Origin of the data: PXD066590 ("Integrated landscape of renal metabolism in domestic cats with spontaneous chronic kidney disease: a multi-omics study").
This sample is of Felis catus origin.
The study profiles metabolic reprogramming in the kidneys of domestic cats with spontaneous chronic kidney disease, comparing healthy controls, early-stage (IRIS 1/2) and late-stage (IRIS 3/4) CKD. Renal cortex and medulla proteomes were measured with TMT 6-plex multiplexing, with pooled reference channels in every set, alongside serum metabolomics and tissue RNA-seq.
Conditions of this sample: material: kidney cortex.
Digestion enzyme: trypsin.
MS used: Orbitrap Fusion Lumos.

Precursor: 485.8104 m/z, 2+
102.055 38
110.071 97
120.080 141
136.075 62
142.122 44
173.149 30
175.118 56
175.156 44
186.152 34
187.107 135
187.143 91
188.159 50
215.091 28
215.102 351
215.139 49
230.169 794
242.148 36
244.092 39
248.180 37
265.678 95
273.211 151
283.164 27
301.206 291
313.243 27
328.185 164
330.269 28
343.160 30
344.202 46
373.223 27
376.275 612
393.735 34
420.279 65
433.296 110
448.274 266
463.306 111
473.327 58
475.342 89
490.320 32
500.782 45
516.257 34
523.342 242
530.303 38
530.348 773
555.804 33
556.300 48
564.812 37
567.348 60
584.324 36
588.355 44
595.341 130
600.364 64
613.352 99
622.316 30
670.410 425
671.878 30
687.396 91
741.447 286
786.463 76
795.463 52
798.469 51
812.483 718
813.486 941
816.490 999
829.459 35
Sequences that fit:
* DVLIPGK[+229.1629] | 0.95
Modifications: a TMT 6/10/11-plex tag on K7 | Formula: C42[13C]4H80N9[15N]O12 | Theoretical neutral mass: 969.6062 Da | Error: +0.1 ppm | Intensity explained: 32% | Bonds covered: 5 of 6 | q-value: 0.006 | Taxon: Felis catus | Measured neutral mass: 969.606 Da
Fragment annotation: 376.275: y1 +K[+229.1629], 433.296: y2 +G, 530.348: y3 +P, 215.102: b2 +DV, 328.185: b3 +L, 595.341: b6 +IPG, 187.107: a2, 567.348: a6, 230.169: whole tag